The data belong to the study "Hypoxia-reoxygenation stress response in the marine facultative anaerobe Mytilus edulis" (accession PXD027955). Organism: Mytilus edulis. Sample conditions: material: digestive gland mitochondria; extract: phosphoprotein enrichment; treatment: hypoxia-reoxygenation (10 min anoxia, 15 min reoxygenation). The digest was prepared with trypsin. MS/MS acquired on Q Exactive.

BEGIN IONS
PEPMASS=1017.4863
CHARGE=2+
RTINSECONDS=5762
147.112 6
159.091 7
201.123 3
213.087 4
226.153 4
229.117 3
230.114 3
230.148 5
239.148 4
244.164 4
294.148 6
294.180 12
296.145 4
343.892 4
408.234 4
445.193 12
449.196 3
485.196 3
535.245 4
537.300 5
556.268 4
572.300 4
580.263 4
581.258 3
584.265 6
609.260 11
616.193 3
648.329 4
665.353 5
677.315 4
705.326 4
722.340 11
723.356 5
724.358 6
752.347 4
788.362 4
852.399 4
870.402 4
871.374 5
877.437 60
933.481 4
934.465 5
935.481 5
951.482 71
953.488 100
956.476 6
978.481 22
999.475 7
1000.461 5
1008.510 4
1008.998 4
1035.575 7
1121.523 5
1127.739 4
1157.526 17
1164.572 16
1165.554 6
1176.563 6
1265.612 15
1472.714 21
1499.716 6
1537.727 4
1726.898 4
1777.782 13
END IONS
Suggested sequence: KQYDSFTWTPDQSGVFK (secure)
Molecular formula: C94H132N22O29
Calculated mass: 2032.9531 Da
Protein match: TMED7 (MEDL_52437, A0A8S3UCD7)
Residues: 17-33
Stretches of unproven order: K1-Q2, Y3-D4, S5-F6, P10-D11, S13-V15
Marked peaks:
877.44	y(8)
978.48	y(9)
1157.53	b(9)
1164.57	y(10)
1265.61	y(11)
1777.78	y(15)
294.18	y(2)
159.09	imm(W)
147.11	y(1)
584.27	PDQSGV internal
1499.72	y(13)
665.35	y(6)
537.30	y(5)
535.25	b(4)
239.15	b(2)-H2O
852.40	b(7)-H2O
870.40	b(7)
648.33	y(6)-NH3
485.20	PDQSG internal